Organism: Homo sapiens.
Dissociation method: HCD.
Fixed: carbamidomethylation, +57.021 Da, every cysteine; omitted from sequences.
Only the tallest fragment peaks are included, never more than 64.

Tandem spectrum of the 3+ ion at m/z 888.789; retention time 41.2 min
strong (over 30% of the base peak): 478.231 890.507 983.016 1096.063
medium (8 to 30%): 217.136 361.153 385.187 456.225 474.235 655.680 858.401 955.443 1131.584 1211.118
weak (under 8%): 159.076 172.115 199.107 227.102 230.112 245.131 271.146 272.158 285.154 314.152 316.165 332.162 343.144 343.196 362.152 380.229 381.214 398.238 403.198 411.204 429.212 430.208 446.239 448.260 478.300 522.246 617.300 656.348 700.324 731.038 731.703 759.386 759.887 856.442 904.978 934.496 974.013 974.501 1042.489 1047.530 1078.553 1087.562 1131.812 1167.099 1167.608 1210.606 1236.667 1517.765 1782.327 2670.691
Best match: MLSAAPEPPPRPPPALSPPGSGPGSGSR
Assignment confidence: strong
Also possible: none in contention
PTMs: none
Calculated monoisotopic mass: 2663.3490 Da
Share of listed intensity explained: 66%
Bonds covered: 12 of 27
Order not fixed by the main ion series: M1-L2, P9-R11, P12-L16, P19-S21, G22-R28
Assigned peaks:
internal SA 159.076
internal PE-CO 199.107
a2 217.136
internal PE 227.102
internal SAA 230.112
b2 245.131
internal LSA 272.158
b3-H2O 314.152
b3 332.162
internal LSAA 343.196
b4-H2O 385.187
b4 403.198
a5 446.239
b5-H2O 456.225
b5 474.235
y11++ 478.231
y7 617.300
b7 700.324
y17++ 759.386
y10 858.401
y20++ 934.496
y11 955.443
y21-H2O++ 974.013
y21-NH3++ 974.501
y21++ 983.016
y12 1042.489
y22++ 1047.530
y23-NH3++ 1087.562
y23++ 1096.063
y24++ 1131.584
y25++ 1167.099
y25++ 13C 1167.608
y26++ 1210.606
y17 1517.765